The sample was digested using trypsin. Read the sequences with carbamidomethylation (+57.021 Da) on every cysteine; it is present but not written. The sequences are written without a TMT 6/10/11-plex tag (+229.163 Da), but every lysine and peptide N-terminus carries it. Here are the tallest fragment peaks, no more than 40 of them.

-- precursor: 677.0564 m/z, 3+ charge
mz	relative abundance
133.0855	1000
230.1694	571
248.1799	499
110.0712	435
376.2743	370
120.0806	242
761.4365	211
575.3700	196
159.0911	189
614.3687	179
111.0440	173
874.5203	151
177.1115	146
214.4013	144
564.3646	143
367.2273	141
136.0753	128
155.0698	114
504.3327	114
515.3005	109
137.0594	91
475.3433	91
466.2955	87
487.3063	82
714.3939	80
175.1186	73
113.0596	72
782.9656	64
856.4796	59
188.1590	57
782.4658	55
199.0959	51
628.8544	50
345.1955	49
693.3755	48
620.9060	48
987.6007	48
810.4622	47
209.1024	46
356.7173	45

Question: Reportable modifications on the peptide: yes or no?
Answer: Modifications to report: none.

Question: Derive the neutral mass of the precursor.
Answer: Applying (m/z − 1.00728) × 3 yields 2028.147 Da.

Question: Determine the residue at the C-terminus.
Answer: K, lysine.

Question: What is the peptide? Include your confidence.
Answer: EGVVFLLWGSHAQK
Probability correct: 99%

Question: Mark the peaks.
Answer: 110.0712 is imm H; 120.0806 is imm F; 159.0911 is imm W; 230.1694 is cleaved tag; 356.7173 is y4^2; 376.2743 is y1; 487.3063 is a3; 504.3327 is y2; 515.3005 is b3; 575.3700 is y3; 614.3687 is b4; 761.4365 is b5; 856.4796 is y6; 874.5203 is b6; 987.6007 is b7